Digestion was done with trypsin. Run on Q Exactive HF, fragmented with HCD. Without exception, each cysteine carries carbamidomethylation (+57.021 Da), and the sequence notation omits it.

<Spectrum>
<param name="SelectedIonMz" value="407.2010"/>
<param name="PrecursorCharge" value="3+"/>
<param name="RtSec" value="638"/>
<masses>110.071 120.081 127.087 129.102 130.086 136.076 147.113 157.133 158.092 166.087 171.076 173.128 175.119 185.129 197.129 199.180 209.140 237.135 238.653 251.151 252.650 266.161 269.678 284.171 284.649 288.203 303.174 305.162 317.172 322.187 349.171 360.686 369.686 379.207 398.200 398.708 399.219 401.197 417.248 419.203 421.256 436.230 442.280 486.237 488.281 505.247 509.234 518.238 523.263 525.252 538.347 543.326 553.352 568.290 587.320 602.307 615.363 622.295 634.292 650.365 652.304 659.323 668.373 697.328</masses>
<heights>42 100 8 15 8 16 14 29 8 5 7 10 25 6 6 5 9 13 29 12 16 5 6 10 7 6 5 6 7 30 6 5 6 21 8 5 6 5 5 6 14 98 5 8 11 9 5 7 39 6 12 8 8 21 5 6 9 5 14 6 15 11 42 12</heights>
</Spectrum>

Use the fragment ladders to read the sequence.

Precursor at m/z 407.2010 and 3+, hence neutral mass 1218.581 Da.

The y-ion series, read from the C-terminus, with a start of 19.018 (water plus a proton):
y1 175.119: +156.101 = R
y3 379.207: +204.088 = possibly F + G
y4 436.230: +57.023 = G
y5 523.263: +87.033 = S
y6 652.304: +129.041 = E
Gap between the last y ion and the whole peptide (MH+): 567.28 = a gap of unknown composition

The b ladder begins at 1.007 (a proton) and is read from the N-terminus:
b2 185.129: +184.122 = possibly A + L/I
b3 322.187: +137.058 = H
b4 421.256: +99.069 = V
b5 568.290: +147.034 = M(+15.99)
b6 697.328: +129.038 = E

These singly charged ions give only part of the sequence: <gap 184.122>HVM[Oxidation]ESG<gap 204.088>R.

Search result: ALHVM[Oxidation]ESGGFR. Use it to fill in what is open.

AL accounts for the 184.122 gap (calc. 184.121).
GF accounts for the 204.088 gap (calc. 204.090).
The whole peptide comes to 1218.582 Da, against 1218.581 measured.

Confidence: 0.99
Annotated peaks:
175.119 → y1
379.207 → y3
436.230 → y4
523.263 → y5
652.304 → y6
518.238 → y9^2
185.129 → b2
322.187 → b3
421.256 → b4
568.290 → b5
284.649 → b5^2
697.328 → b6
349.171 → b6^2
158.092 → y1-17
305.162 → y2-17
419.203 → y4-17
505.247 → y5-18
634.292 → y6-18
486.237 → y9-64^2
509.234 → y9-18^2
157.133 → a2
401.197 → precursor-18^3
209.140 → internal HV-28
237.135 → internal HV
251.151 → internal LH
110.071 → imm(H)
120.081 → imm(F)